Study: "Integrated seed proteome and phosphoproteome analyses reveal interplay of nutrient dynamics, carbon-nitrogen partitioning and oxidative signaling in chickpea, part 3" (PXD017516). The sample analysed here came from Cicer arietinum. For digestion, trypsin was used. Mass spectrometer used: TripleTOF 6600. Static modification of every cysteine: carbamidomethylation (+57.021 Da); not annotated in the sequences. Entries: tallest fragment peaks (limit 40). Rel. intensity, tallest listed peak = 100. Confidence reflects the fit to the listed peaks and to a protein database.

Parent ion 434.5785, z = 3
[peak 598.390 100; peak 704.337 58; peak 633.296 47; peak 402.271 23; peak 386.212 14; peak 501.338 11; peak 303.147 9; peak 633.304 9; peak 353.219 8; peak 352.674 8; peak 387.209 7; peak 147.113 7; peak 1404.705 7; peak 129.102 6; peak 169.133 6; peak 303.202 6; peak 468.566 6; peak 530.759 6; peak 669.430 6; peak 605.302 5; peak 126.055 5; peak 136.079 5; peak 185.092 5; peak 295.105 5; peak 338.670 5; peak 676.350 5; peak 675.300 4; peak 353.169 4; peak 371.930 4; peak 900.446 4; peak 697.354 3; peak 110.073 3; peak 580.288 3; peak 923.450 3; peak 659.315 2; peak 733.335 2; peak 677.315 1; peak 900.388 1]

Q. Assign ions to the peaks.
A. 129.102 -> y1-H2O | 136.079 -> imm. Y | 147.113 -> y1 | 185.092 -> internal-PS | 303.147 -> b2-NH3 | 303.202 -> y3 | 352.674 -> b6²⁺ | 353.219 -> internal-PVVG | 402.271 -> y4 | 501.338 -> y5 | 598.390 -> y6 | 605.302 -> a5 | 633.296 -> b5 | 669.430 -> y7 | 704.337 -> b6 | 900.446 -> b8

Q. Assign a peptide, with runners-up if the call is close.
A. YRPSEAPVVGVK
Reliability: 99%

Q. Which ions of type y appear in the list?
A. y1, y3, y4, y5, y6 and y7.